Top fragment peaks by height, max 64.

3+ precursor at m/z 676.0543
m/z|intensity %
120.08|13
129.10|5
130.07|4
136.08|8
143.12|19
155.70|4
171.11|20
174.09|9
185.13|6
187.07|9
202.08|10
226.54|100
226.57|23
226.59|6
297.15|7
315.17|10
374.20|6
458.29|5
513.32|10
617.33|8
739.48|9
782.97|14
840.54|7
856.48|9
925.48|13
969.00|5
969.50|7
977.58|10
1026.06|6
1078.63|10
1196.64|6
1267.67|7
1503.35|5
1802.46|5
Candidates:
1. NSIFPLYLTHTLLPQLR [confident, 99%]
Modified residues: none | Monoisotopic mass: 2025.1411 Da | Explained intensity: 29% | Bonds covered: 8 of 16 | Residues the ladder does not order: N1-S2, P5-L8, P14-R17
Peak annotations:
782.97	y13^2
120.08	immonium F
202.08	b2
977.58	y8
315.17	b3
513.32	y4
1078.63	y9
739.48	y6
174.09	a2
136.08	immonium Y
840.54	y7
297.15	b3-18

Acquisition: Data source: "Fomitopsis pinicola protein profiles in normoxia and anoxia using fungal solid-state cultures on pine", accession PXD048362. Taxon: Fomitopsis pinicola. Proteolytic enzyme: trypsin. The instrument was Orbitrap Exploris 480.